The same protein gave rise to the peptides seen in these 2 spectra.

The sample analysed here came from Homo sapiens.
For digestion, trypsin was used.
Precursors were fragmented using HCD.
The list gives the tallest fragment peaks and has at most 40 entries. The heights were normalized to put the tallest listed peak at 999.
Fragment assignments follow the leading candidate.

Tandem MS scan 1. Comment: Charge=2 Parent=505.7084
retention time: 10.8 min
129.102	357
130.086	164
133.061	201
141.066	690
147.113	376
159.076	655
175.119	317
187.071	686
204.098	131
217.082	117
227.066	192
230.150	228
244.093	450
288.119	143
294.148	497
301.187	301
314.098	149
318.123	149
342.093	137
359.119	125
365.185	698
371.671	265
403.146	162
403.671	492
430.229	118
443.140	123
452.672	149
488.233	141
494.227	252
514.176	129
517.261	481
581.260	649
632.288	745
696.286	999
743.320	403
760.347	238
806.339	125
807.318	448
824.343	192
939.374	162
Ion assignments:
* 147.11 = y1
* 294.15 = y2
* 365.19 = y3
* 494.23 = y4
* 581.26 = y5
* 696.29 = y6
* 824.34 = y7
* 939.37 = y8
* 187.07 = b2
* 129.10 = y1-H2O
* 130.09 = y1-NH3
* 230.15 = y2-CH4SO
* 301.19 = y3-CH4SO
* 430.23 = y4-CH4SO
* 517.26 = y5-CH4SO
* 632.29 = y6-CH4SO
* 760.35 = y7-CH4SO
* 806.34 = y7-H2O
* 807.32 = y7-NH3
* 403.67 = y7-H2O++
* 159.08 = a2
* 217.08 = int(SE)
* 244.09 = int(DQ)
* 288.12 = int(SEA)
* 359.12 = int(DQD)
* 403.15 = int(DSEA)
Best candidate: ADQDSEAM[Oxidation]K (firm)

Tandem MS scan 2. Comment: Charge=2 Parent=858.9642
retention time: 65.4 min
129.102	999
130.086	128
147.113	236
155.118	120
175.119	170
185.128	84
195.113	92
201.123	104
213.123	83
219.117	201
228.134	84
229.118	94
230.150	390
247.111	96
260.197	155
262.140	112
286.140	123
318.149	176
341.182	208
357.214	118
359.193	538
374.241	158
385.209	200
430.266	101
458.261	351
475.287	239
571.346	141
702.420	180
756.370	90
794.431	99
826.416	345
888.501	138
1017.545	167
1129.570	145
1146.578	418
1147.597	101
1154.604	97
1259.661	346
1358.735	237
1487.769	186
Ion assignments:
* 147.11 = y1
* 260.20 = y2
* 374.24 = y3
* 475.29 = y4
* 702.42 = y6
* 888.50 = y7
* 1017.55 = y8
* 1146.58 = y9
* 1259.66 = y10
* 1358.74 = y11
* 1487.77 = y12
* 230.15 = b2
* 359.19 = b3
* 458.26 = b4
* 571.35 = b5
* 129.10 = y1-H2O
* 130.09 = y1-NH3
* 357.21 = y3-NH3
* 213.12 = b2-NH3
* 341.18 = b3-H2O
* 430.27 = a4
* 201.12 = int(EV-CO)
* 228.13 = int(NL)
* 229.12 = int(EV)
Best candidate: TKEVIQ[Deamidated]EWNLTNIK (firm)

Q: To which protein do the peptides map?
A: Talin-1 (TLN1, Q9Y490).